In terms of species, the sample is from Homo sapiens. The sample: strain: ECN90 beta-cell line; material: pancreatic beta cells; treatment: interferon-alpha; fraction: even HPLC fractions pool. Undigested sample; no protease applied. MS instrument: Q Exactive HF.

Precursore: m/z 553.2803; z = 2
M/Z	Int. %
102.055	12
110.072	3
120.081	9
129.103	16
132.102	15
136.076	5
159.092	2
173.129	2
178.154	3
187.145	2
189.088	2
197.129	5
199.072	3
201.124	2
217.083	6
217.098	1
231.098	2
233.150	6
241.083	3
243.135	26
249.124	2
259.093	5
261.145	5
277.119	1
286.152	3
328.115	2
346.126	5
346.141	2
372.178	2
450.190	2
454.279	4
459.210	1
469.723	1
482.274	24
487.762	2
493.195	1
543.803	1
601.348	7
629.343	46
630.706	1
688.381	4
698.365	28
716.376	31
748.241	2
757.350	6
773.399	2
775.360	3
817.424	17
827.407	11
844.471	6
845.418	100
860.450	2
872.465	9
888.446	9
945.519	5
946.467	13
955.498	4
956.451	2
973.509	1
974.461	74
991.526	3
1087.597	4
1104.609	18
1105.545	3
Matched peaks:
ion	m/z
y1	132.102
y2	261.145
b2	286.152
b4	482.274
b5	629.343
b6	716.376
b7	845.418
b8	974.461
y2-H2O	243.135
y3-H2O	372.178
y4-H2O	459.210
b6-H2O	698.365
b7-H2O	827.407
b8-H2O	956.451
a4	454.279
a5	601.348
a6	688.381
a7	817.424
a8	946.467
internal-SE-CO	189.088
internal-PV	197.129
internal-SE-H2O	199.072
internal-SE	217.083
internal-EE-CO	231.098
internal-EE-H2O	241.083
internal-EE	259.093
internal-SEE-H2O	328.115
internal-SEE	346.126
internal-FSEE	493.195
immonium E	102.055
immonium F	120.081
Ranked matches: {"REPVFSEEL": "high, 99%"}
Modifications: none
Monoisotopic mass: 1104.5451 Da
Bonds covered: 6 of 8
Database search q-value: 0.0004
Source protein: BBSome complex member BBS5 (BBS5, Q8N3I7)
Protein's organism: Homo sapiens
Stretches of unproven order: R1-E2, P3-V4